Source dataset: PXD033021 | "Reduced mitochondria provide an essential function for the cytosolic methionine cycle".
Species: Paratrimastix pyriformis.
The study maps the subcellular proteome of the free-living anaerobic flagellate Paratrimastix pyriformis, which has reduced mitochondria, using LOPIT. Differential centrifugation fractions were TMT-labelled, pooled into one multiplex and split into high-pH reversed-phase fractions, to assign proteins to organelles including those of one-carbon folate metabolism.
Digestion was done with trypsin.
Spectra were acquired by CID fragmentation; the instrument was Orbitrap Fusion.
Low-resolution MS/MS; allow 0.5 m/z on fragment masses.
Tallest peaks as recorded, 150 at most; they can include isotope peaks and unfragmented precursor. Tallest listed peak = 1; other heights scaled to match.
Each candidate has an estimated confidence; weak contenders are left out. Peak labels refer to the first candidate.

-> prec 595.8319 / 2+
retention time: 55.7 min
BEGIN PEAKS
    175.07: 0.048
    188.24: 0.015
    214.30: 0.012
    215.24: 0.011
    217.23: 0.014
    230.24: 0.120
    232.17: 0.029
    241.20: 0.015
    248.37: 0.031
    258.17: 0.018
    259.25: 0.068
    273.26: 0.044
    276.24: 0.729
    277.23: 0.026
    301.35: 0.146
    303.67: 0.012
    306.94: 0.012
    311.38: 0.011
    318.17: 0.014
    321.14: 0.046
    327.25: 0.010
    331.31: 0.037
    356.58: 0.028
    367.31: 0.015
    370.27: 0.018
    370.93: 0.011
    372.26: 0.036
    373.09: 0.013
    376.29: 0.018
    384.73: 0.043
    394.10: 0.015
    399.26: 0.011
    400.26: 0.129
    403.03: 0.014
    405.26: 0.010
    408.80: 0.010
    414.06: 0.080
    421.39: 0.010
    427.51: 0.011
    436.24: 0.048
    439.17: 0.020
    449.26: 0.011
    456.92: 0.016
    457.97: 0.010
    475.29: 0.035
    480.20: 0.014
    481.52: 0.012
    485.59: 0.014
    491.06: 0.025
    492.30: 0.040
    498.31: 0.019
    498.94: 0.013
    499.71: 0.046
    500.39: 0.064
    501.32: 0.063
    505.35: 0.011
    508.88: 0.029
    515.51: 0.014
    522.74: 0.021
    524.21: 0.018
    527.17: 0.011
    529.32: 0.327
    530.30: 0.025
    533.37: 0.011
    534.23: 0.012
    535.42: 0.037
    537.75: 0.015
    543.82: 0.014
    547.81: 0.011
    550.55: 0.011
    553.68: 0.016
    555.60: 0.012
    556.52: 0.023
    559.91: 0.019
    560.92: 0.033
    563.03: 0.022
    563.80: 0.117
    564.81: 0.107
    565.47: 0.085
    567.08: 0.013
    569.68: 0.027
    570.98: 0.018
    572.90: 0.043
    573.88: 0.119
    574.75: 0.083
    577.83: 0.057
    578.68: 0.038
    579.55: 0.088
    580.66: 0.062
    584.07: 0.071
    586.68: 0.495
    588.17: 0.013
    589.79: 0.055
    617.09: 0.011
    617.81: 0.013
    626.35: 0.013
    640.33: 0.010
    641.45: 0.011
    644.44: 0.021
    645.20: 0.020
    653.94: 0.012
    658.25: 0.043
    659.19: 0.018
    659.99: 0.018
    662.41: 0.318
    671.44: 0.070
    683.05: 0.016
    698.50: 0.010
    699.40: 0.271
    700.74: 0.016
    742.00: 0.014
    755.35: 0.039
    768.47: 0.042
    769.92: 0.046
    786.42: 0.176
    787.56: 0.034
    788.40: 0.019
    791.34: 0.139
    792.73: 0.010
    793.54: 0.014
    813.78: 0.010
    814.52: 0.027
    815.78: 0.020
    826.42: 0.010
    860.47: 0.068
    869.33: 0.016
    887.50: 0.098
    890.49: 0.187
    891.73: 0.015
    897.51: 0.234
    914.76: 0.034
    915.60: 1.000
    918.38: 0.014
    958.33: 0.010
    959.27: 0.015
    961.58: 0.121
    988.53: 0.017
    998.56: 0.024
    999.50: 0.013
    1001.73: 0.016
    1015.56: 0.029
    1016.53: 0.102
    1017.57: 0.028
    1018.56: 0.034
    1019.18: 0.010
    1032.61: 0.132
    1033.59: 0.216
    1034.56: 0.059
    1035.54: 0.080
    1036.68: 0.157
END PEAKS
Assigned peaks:
- 175.07: y1
- 259.25: y2-NH3
- 273.26: a1
- 276.24: y2
- 301.35: b1
- 372.26: a2
- 400.26: b2
- 475.29: y4-NH3
- 492.30: y4
- 529.32: b3
- 530.30: b3 13C
- 586.68: precursor-H2O 2+
- 644.44: y6-H2O
- 662.41: y6
- 671.44: a5
- 699.40: b5
- 768.47: b6-H2O
- 786.42: b6
- 787.56: b6 13C
- 791.34: y7
- 887.50: a7
- 890.49: y8
- 897.51: b7-H2O
- 915.60: b7
- 998.56: b8-H2O
- 999.50: b8-H2O 13C
- 1016.53: b8
- 1017.57: b8 13C
Top hit: [TMT6plex]-AVEGISETR
Conf.: 99%
Competing matches: none
Chemical formula: C47[13C]4H88N13[15N]O18
Calculated mass: 1189.6506 Da
Cleavages seen: 7 of 8
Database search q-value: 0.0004
Protein: Alpha-1,6-mannosyl-glycoprotein 2-beta-N-acetylglucosaminyltransferase (PAPYR_3117, A0ABQ8US04)
Location: 156-164
Species: Paratrimastix pyriformis
Neutral mass: 1189.649 Da
Residues whose order the peaks leave open: G4-I5